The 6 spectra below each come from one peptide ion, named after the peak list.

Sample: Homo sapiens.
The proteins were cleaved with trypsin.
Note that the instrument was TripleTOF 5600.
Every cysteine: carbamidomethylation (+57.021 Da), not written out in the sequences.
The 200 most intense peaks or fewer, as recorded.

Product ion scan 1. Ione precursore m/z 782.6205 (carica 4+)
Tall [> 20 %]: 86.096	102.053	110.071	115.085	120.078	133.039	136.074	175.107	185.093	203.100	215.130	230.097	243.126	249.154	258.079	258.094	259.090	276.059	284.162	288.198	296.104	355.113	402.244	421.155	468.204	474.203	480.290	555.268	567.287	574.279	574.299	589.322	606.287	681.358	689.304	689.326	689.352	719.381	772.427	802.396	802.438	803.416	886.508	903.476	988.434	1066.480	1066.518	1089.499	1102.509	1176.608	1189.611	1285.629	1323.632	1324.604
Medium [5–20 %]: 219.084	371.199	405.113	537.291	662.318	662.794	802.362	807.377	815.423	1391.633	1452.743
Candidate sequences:
1. TTVSMALEEYLVCHGIPCYTLDGDNIR [0.90]
PTMs: only the fixed ones
Intensity explained: 30%
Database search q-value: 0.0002
From protein: Bifunctional 3'-phosphoadenosine 5'-phosphosulfate synthase 1 (PAPSS1, O43252)
Matched peaks: L/I immonium at 86.096, H immonium at 110.071, Y immonium at 136.074, a2 at 175.107, b2-H2O at 185.093, b2 at 203.100, b3-H2O at 284.162, y2 at 288.198, b4-H2O at 371.199, y3 at 402.244, int. PCY at 421.155, y5 at 574.299, y6 at 689.326, y7 at 802.396, y14-NH3(2+) at 807.377, y9 at 1066.518

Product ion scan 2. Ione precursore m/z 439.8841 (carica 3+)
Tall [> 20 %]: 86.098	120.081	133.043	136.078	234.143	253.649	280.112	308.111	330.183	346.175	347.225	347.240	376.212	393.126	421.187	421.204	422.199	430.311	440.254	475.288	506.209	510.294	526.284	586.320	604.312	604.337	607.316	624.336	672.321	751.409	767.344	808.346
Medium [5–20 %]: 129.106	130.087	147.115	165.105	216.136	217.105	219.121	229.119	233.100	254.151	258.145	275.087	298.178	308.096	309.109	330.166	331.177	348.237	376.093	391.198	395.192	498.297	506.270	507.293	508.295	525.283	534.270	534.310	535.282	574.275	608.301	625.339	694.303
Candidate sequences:
1. FCLICNYLSK [0.99]
PTMs: only the fixed ones
Intensity explained: 43%
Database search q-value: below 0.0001
From protein: Replication factor C subunit 5 (RFC5, P40937)
Matched peaks: L/I immonium at 86.098, F immonium at 120.081, y1-NH3 at 130.087, C(cam) immonium at 133.043, Y immonium at 136.078, y1 at 147.115, y2-H2O at 216.136, y2 at 234.143, a2 at 280.112, b2 at 308.111, y3 at 347.225, int. NYL at 391.198, b3 at 421.187, y4 at 510.294, b4 at 534.270, y5-NH3 at 607.316, y5 at 624.336, y5 M+1 at 625.339, b5 at 694.303, y6-NH3 at 767.344, b6 at 808.346

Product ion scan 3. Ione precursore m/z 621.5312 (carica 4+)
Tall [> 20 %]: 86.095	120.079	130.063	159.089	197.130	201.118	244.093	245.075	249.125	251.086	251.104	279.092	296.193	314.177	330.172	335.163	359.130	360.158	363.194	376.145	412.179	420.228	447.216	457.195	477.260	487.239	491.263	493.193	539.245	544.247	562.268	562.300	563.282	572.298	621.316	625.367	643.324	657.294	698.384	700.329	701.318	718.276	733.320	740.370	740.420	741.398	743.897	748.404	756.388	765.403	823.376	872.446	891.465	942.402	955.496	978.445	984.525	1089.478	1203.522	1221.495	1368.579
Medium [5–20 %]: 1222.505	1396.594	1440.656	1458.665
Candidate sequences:
1. DYPVVSIEDPFDQDDWAAWSK [0.90]
PTMs: none
Intensity explained: 33%
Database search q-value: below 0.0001
From protein: Gamma-enolase (ENO2, P09104)
Matched peaks: L/I immonium at 86.095, F immonium at 120.079, W immonium at 159.089, a2 at 251.104, b2 at 279.092, b3 at 376.145, y3 at 420.228, y4 at 491.263, y5 at 562.300, y12(2+) at 733.320, b7-H2O at 756.388, y8 at 978.445, y9-NH3 at 1089.478, y10-H2O at 1203.522, y10 at 1221.495, y10 M+1 at 1222.505, y11 at 1368.579

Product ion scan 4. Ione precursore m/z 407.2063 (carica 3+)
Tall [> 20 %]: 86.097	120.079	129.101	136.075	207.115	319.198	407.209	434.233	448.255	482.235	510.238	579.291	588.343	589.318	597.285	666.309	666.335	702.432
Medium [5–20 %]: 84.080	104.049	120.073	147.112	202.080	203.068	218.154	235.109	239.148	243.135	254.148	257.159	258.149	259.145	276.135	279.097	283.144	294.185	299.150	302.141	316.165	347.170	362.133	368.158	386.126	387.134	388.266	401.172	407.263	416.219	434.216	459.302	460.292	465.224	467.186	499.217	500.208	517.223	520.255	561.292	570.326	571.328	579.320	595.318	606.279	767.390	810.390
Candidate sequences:
1. AAYFGIYDTAK [0.99]
PTMs: none
Intensity explained: 36%
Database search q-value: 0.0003
From protein: ADP/ATP translocase 2 (SLC25A5, P05141)
Matched peaks: K-NH3 immonium at 84.080, L/I immonium at 86.097, F immonium at 120.079, y1-H2O at 129.101, Y immonium at 136.075, y1 at 147.112, y2 at 218.154, y5(2+) at 299.150, y3 at 319.198, y6-NH3(2+) at 347.170, int. YFG at 368.158, y4-H2O at 416.219, y4 at 434.216, a5 at 482.235, b5 at 510.238, y5 at 597.285, y7 at 767.390

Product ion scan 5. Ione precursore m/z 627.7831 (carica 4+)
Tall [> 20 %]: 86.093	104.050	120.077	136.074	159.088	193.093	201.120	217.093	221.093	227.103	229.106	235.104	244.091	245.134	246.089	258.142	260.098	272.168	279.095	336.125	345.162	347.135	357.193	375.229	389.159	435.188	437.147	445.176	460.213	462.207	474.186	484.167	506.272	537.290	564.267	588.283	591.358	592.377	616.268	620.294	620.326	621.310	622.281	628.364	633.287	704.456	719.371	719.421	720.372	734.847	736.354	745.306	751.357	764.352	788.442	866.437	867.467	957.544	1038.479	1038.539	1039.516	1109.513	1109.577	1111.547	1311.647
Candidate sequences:
1. IMQSSSEVGYDAMAGDFVNMVEK [0.90]
PTMs: none
Intensity explained: 33%
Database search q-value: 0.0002
From protein: 60 kDa heat shock protein, mitochondrial (HSPD1, P10809)
Matched peaks: L/I immonium at 86.093, M immonium at 104.050, F immonium at 120.077, Y immonium at 136.074, int. AGD at 244.091, b2 at 245.134, y2-H2O at 258.142, int. MQS at 347.135, y3 at 375.229, int. VGYD at 435.188, b4 at 460.213, y4 at 506.272, b6-H2O at 616.268, y5 at 620.294, y6 at 719.371, b7-H2O at 745.306, y7 at 866.437, y9 at 1038.479, y10 at 1109.513

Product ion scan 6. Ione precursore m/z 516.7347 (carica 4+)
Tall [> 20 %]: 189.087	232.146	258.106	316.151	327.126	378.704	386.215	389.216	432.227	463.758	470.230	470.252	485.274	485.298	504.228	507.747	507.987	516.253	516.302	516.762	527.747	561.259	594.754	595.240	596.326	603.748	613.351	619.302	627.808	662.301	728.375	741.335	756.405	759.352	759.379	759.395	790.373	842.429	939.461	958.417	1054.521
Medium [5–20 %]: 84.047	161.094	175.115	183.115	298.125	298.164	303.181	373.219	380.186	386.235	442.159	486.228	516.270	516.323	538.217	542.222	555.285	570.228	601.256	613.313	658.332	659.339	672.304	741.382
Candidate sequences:
1. QVDSEHMHQNVPTEEQR [0.90]
PTMs: none
Intensity explained: 19%
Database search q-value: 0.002
From protein: Transcriptional regulator ATRX (ATRX, P46100)
Matched peaks: y1 at 175.115, y2 at 303.181, y6(2+) at 380.186, y3 at 432.227, b9-NH3(2+) at 538.217, y4 at 561.259, b10-H2O(2+) at 594.754, b10-NH3(2+) at 595.240, b10(2+) at 603.748, y10(2+) at 619.302, y5 at 662.301, y6 at 759.352